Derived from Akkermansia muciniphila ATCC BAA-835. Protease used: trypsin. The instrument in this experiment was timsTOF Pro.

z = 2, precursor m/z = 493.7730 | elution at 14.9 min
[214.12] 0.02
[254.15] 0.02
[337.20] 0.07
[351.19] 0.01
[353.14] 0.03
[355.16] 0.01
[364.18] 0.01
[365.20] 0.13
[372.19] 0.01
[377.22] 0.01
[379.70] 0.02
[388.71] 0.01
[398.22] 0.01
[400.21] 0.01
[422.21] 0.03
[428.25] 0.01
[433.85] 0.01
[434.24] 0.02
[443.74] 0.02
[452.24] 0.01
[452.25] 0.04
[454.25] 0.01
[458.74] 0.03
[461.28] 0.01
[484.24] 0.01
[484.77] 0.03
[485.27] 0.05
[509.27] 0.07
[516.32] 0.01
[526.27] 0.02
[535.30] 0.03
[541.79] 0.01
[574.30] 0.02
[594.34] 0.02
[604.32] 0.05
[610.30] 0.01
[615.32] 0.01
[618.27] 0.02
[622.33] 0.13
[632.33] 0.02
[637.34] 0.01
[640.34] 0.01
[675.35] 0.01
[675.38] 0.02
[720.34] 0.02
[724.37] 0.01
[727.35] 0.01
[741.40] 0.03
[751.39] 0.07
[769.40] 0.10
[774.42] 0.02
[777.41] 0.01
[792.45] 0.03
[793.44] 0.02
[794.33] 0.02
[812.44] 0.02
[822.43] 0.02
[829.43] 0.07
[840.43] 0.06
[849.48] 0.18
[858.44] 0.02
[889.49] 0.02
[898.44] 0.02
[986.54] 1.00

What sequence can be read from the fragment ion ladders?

With a charge of 2+, the precursor at m/z 493.7730 amounts to 985.531 Da as a neutral molecule.

Reading from the C-terminal end, the y series starts at water plus a proton (19.018):
y ion 452.25: +433.23 = a gap of unknown composition
y ion 509.27: +57.02 = G
y ion 792.45: +283.18 = a gap of unknown composition
y ion 849.48: +57.03 = G
Delta (MH+ - last y): 137.06 = H

b ladder from the N-terminus, baseline proton = 1.007:
b ion 535.30: +534.29 = a gap of unknown composition
b ion 622.33: +87.03 = S
b ion 769.40: +147.07 = F
b ion 840.43: +71.03 = A
Taking water and the last b ion from MH+ leaves 128.10 = K

Putting the steps together: HG[gap 283.18]GSFAK. This is not a full sequence.

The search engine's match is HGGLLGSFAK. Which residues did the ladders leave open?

Gap 283.18 -> GLL (283.190)
The whole peptide comes to 985.535 Da, against 985.531 measured.

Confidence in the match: confident
Peak assignments: 434.24 [y4-H2O], 452.25 [y4], 484.77 [prec-H2O++], 485.27 [prec-NH3++], 509.27 [y5], 535.30 [b6], 594.34 [a7], 604.32 [b7-H2O], 622.33 [b7], 741.40 [a8], 751.39 [b8-H2O], 769.40 [b8], 792.45 [y8], 812.44 [a9], 822.43 [b9-H2O], 840.43 [b9], 849.48 [y9], 986.54 [prec]